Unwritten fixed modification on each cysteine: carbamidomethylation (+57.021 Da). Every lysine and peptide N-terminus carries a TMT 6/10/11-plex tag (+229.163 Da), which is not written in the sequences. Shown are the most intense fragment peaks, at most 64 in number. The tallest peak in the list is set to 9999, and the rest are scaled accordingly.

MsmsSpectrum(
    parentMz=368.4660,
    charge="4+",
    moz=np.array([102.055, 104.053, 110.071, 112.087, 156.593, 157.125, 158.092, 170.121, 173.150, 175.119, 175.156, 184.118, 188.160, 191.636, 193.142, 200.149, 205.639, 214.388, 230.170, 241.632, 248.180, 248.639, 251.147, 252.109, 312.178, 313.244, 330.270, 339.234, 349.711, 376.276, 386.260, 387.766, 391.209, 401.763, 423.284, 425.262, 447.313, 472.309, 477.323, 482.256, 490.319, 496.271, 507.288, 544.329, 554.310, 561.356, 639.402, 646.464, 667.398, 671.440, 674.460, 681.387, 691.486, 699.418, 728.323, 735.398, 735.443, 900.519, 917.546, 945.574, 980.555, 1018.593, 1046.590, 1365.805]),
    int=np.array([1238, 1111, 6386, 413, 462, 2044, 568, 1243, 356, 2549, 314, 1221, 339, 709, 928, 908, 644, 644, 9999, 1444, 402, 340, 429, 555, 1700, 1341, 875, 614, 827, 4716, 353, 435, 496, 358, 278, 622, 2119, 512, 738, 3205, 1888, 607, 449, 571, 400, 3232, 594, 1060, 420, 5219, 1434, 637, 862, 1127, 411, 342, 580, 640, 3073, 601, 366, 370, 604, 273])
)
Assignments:
m/z 102.055: imm(E)
m/z 110.071: imm(H)
m/z 112.087: imm(R-NH3)
m/z 156.593: y2++
m/z 158.092: y1-NH3
m/z 175.119: y1
m/z 230.170: tag ion
m/z 312.178: y2
m/z 401.763: b3++
m/z 425.262: y3
m/z 554.310: y4
m/z 646.464: a2
m/z 674.460: b2
m/z 900.519: b4-NH3
m/z 917.546: b4
m/z 1018.593: a5
m/z 1046.590: b5
Match: SKQDELHR
ID confidence: near certain
Modifications: only the fixed ones
Elemental formula: C57[13C]8H109N17[15N]2O19
Theoretical neutral mass: 1469.8356 Da
Precursor error: -0.5 ppm
Share of listed intensity explained: 40%
Source protein: Tetratricopeptide repeat protein 7A (TTC7A, Q9ULT0)
Species: Homo sapiens

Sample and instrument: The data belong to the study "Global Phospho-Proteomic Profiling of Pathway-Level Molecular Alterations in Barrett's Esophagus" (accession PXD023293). Sample source (organism): Homo sapiens. For digestion, trypsin was used. Instrument used: Q Exactive HF-X. These are deconvoluted peaks, so an ion of higher charge, the precursor included, can appear at its 1+ m/z.